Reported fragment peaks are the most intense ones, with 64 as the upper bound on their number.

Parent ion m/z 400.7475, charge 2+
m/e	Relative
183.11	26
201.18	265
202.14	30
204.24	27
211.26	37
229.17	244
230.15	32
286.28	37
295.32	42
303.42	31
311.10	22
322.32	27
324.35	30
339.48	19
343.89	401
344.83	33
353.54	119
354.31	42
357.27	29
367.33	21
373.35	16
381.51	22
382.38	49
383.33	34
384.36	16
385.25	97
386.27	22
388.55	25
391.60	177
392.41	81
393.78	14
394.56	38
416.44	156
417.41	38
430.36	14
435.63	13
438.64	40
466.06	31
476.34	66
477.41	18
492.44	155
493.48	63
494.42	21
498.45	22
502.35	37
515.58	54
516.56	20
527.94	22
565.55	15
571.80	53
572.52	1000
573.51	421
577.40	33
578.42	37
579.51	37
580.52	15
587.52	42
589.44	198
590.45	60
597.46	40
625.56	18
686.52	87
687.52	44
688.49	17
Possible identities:
- DLGVLVGK (high, 98%)
Molecular formula: C36H65N9O11
Cleavages seen: 5 of 7
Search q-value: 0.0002
Residues whose order the peaks leave open: D1-L2, G7-K8
Matched peaks:
204.24 y2
303.42 y3
416.44 y4
515.58 y5
572.52 y6
229.17 b2
385.25 b4
597.46 b6
211.26 b2-H2O
367.33 b4-H2O
579.51 b6-H2O
201.18 a2
386.27 b4 isotope
417.41 y4 isotope
516.56 y5 isotope
573.51 y6 isotope
580.52 b6-H2O isotope

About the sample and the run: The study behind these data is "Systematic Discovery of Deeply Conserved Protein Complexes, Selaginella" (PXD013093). Sampled organism(s): Selaginella moellendorffii. Protein cleavage by trypsin. Data were collected on Orbitrap Fusion Lumos. Fragment m/z values are accurate only to about 0.5.